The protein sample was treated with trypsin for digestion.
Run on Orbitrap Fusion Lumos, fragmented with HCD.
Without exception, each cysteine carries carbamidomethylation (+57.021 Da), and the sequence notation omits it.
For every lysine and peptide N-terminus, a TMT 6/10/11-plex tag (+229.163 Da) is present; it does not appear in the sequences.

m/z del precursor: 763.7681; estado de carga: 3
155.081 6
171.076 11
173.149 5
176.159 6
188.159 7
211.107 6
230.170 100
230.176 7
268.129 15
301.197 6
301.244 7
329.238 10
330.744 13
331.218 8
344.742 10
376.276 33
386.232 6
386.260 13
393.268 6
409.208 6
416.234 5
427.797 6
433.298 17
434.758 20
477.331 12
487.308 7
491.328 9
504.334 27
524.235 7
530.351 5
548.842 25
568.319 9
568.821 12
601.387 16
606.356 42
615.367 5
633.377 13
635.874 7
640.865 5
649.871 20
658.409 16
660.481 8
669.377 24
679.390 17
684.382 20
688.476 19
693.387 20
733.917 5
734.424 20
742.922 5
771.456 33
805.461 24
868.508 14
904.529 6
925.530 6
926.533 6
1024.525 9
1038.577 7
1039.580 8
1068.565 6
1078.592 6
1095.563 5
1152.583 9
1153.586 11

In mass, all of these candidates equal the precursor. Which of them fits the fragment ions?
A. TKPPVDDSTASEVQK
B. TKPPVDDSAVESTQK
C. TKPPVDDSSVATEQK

C fits best.

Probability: 99%
Fragment assignments: cleaved tag 230.170, b1 331.218, b2^2 344.742, y1 376.276, b3^2 393.268, internal PPVD 409.208, y2-NH3 487.308, b5^2 491.328, y2 504.334, internal PPVDD 524.235, b6^2 548.842, b7^2 606.356, y3-H2O 615.367, y3 633.377, b8-H2O^2 640.865, b8^2 649.871, a2 660.481, b9-H2O^2 684.382, b2 688.476, b9^2 693.387, b10-H2O^2 733.917, y4 734.424, b10^2 742.922, y5 805.461, y6 904.529, y8 1078.592